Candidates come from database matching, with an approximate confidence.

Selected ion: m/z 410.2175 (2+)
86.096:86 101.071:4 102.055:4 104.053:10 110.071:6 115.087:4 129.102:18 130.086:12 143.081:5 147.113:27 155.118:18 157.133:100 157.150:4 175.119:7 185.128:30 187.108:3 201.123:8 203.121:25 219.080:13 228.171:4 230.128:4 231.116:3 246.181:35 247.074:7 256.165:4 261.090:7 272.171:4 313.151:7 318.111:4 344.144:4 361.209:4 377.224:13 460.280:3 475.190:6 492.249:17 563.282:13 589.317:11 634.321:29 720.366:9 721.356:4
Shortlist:
#1 VMEVDVK (confident, 99%)
Molecular formula: C35H62N8O12S; Theoretical neutral mass: 818.4208 Da; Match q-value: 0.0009; Protein: RNA-binding transcription accessory protein (yhgF, Q1LP08); Protein positions: 717-723; Species: Cupriavidus metallidurans
Fragment annotation:
86.096 86 none
101.071 4 none
102.055 4 imm(E)
104.053 10 imm(M)
110.071 6 none
115.087 4 none
129.102 18 y1-18
130.086 12 y1-17
143.081 5 none
147.113 27 y1
155.118 18 none
157.133 100 none
157.150 4 none
175.119 7 none
185.128 30 none
187.108 3 none
201.123 8 none
203.121 25 a2
219.080 13 none
228.171 4 y2-18
230.128 4 none
231.116 3 b2
246.181 35 y2
247.074 7 none
256.165 4 none
261.090 7 none
272.171 4 none
313.151 7 none
318.111 4 none
344.144 4 EVD internal
361.209 4 y3
377.224 13 none
460.280 3 y4
475.190 6 none
492.249 17 none
563.282 13 none
589.317 11 y5
634.321 29 none
720.366 9 y6
721.356 4 none

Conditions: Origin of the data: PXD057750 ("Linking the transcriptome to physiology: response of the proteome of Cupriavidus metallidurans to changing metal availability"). Sample organism: Cupriavidus metallidurans CH34. Recorded for this sample: medium: Tris-buffered mineral salt medium with sodium gluconate. Enzyme: trypsin. Tandem mass spectra were obtained on Orbitrap Exploris 480 by means of HCD fragmentation.